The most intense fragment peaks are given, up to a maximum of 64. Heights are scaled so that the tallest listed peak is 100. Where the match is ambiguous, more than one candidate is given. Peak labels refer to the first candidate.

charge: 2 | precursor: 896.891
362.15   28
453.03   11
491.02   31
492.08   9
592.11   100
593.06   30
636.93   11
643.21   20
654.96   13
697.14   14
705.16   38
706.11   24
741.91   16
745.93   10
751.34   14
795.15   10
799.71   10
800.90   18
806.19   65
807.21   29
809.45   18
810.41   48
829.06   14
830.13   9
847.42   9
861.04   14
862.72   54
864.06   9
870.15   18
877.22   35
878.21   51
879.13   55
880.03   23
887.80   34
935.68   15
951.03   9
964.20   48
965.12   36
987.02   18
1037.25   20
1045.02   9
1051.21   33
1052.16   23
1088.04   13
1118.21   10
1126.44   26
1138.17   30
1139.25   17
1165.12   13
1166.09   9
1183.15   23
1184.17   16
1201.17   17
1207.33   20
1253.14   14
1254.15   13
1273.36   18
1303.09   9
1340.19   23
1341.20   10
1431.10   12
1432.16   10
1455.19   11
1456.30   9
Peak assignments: [(362.15, "y3"), (491.02, "y4"), (592.11, "y5"), (705.16, "y6"), (806.19, "y7"), (877.22, "y8"), (964.20, "y9"), (1051.21, "y10"), (1138.17, "y11"), (1253.14, "y12"), (1340.19, "y13"), (1455.19, "y14"), (453.03, "b4"), (654.96, "b6"), (741.91, "b7"), (829.06, "b8"), (987.02, "b10"), (1088.04, "b11"), (1201.17, "b12"), (636.93, "b6-H2O"), (1183.15, "b12-H2O"), (887.80, "precursor-H2O^2+"), (492.08, "y4 M+1"), (593.06, "y5 M+1"), (807.21, "y7 M+1"), (830.13, "b8 M+1"), (965.12, "y9 M+1"), (1052.16, "y10 M+1"), (1139.25, "y11 M+1"), (1184.17, "b12-H2O M+1"), (1254.15, "y12 M+1"), (1341.20, "y13 M+1"), (1456.30, "y14 M+1")]
Possible identities: {"SSYDSDSSSATLTESQK": 0.99}
Mods: none | Theoretical neutral mass: 1791.7646 Da | Bonds covered: 12 of 16 | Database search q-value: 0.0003 | Stretches of unproven order: S1-Y3, S15-K17

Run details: The proteins were cleaved with trypsin. Peptide fragmentation: CID. MS2 resolution: low (0.5 m/z tolerance).